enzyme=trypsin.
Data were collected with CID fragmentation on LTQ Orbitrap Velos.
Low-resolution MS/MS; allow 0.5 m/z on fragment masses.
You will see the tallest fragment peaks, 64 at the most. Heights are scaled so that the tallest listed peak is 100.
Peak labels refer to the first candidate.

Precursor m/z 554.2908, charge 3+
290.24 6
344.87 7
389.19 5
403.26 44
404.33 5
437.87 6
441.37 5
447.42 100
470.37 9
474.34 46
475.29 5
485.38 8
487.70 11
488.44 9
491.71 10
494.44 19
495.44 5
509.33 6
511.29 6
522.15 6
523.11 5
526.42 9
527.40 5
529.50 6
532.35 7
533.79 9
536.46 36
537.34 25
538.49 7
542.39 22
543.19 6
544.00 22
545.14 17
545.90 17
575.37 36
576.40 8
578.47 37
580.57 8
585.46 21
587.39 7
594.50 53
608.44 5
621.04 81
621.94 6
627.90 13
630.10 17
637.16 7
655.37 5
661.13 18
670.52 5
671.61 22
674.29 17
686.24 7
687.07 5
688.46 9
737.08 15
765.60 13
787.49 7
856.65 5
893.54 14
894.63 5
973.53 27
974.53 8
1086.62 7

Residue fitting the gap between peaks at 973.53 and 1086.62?
Spacing 113.09 -> leucine or isoleucine (L/I), residue mass 113.08.

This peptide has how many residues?
16 amino acid residues.

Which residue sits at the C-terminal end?
R, that is, arginine.

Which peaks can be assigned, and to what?
y2 (290.24) | y3 (403.26) | y4 (474.34) | y5 (575.37) | y6 (688.46) | y6++ (344.87) | y8++ (437.87) | y9++ (494.44) | y11++ (587.39) | b4 (389.19) | b5 (488.44) | b7 (674.29) | b8 (787.49) | b10 (973.53) | b10++ (487.70) | b11 (1086.62) | b11++ (544.00) | b12++ (594.50) | b13++ (630.10) | y6-H2O (670.52) | y9-H2O++ (485.38) | y11-H2O++ (578.47) | y12-H2O++ (627.90) | y13-H2O++ (671.61) | y14-H2O++ (737.08) | y15-H2O++ (765.60) | b5-H2O (470.37) | b12-H2O++ (585.46) | b13-H2O++ (621.04) | y3 13C (404.33) | y4 13C (475.29) | y5 13C (576.40) | b10 13C (974.53)

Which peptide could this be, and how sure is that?
IGMSVGEIGELTAIDR (prob. 0.99)

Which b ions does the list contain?
b4, b5, b7, b8, b10, b11, b12 and b13.